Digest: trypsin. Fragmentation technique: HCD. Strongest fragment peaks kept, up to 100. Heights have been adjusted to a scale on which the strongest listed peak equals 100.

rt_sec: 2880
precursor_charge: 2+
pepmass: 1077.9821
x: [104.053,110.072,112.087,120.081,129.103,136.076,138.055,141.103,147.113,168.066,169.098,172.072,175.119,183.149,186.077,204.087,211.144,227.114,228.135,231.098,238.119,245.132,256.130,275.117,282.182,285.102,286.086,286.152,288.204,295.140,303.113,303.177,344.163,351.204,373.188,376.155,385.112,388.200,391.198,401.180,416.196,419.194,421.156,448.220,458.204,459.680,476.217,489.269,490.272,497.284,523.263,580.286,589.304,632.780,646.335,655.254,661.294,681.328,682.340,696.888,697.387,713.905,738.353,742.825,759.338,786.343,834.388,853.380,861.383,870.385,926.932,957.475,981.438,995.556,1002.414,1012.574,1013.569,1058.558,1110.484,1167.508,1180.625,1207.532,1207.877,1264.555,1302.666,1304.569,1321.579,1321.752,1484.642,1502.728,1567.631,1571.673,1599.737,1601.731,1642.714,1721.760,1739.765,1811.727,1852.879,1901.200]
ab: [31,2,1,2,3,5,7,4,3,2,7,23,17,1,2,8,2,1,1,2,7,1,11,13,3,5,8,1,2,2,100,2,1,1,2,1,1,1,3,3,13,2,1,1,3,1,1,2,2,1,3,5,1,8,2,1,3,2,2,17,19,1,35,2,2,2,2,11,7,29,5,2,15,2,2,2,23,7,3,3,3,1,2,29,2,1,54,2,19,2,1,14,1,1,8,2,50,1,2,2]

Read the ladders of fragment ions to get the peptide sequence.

Precursor record: m/z 1077.9821 | charge 2+ | neutral mass 2153.950 Da.

y ladder, read from the C-terminal end, beginning with water plus a proton (19.018):
y1 175.119: +156.101 = R
y2 303.177: +128.058 = Q
y4 523.263: +220.086 = a gap that may be G + Y (this step gives no order)
y5 580.286: +57.023 = G
y6 681.328: +101.042 = T
y7 738.353: +57.025 = G
y8 853.380: +115.027 = possibly D
y9 981.438: +128.058 = Q
y10 1110.484: +129.046 = E
y11 1167.508: +57.024 = G
y12 1264.555: +97.047 = P
y13 1321.579: +57.024 = G
y14 1484.642: +163.063 = Y
y15 1571.673: +87.031 = S
y16 1642.714: +71.041 = A
y17 1739.765: +97.051 = P
From the final y ion to the full peptide (MH+): 415.19 = an unresolved gap

For the b series, read from the N-terminus and start from a proton (1.007):
b2 172.072: +171.065 = a gap that may be G + N (this step gives no order)
b3 303.113: +131.041 = M
b4 416.196: +113.083 = L/I
b ion 834.388: +418.192 = an unresolved gap

Together the steps give [171.065 Da]MLPASYGPGEQ[115.027 Da]GTG[220.086 Da]QR, with each open stretch written as its mass. L = Leu or Ile.

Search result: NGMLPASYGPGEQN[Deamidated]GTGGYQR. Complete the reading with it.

Gap 171.065 -> NG (171.064)
Gap 115.027 -> N[Deamidated] (115.027)
Gap 220.086 -> GY (220.085)
The whole peptide comes to 2153.944 Da, against 2153.950 measured.

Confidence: near certain, 99%
Annotated peaks: b3 303.113; y13 1321.579; y17 1739.765; y7 738.353; immonium M 104.053; y17++ 870.385; y12 1264.555; b2 172.072; y14 1484.642; y1 175.119; y9 981.438; y15 1571.673; b4 416.196; a3 275.117; int PAS 256.130; y8 853.380; y12++ 632.780; b3-NH3 286.086; y16 1642.714; y17-H2O++ 861.383; int PA 169.098; int PAS-H2O 238.119; immonium Y 136.076; y5 580.286; y18++ 926.932; b3-H2O 285.102; int PA-CO 141.103; y13++ 661.294; y4 523.263; int LPA 282.182; y11 1167.508; y10 1110.484; y2 303.177; int LP 211.144; y6 681.328; int PASY 419.194; y14++ 742.825; y15++ 786.343; y17-H2O 1721.760; b8 834.388; int PASYG 476.217; immonium R-NH3 112.087; int ML 245.132; a4 388.200; int LP-CO 183.149; y2-NH3 286.152